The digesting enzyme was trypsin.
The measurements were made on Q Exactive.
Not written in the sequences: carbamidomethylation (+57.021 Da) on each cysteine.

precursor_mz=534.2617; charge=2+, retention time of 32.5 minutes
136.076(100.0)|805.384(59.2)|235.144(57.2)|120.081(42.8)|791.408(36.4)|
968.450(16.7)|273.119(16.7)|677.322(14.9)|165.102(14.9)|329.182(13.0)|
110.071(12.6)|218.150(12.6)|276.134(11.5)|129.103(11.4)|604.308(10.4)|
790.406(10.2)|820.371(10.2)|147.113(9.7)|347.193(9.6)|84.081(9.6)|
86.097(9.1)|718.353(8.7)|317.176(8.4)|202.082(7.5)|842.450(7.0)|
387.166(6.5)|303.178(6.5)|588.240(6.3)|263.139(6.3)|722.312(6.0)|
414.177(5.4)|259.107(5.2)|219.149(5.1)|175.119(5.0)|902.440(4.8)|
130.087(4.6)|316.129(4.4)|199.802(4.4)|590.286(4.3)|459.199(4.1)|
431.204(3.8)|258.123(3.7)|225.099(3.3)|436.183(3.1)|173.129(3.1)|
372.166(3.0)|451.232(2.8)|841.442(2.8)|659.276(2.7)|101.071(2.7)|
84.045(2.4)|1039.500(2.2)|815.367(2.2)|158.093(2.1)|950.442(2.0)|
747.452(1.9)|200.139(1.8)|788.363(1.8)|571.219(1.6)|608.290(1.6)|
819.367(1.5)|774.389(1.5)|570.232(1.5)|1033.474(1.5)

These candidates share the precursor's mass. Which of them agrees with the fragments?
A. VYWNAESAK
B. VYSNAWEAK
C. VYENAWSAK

B = VYSNAWEAK. Totals of matched b and y ions: 5 for A, 8 for B and 5 for C.

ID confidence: 99%
Fragment matches:
mz,ion
84.05,Imm-E-H2O
84.08,Imm-K-NH3
129.10,y1-H2O
130.09,y1-NH3
136.08,Imm-Y
147.11,y1
200.14,y2-H2O
202.08,int. SN
218.15,y2
235.14,a2
258.12,int. AW
263.14,b2
273.12,int. SNA
316.13,int. WE
329.18,y3-H2O
347.19,y3
372.17,int. NAW
387.17,int. AWE
436.18,int. YSNA
459.20,int. SNAW
604.31,y5
718.35,y6
788.36,y7-NH3
805.38,y7
950.44,y8-H2O
968.45,y8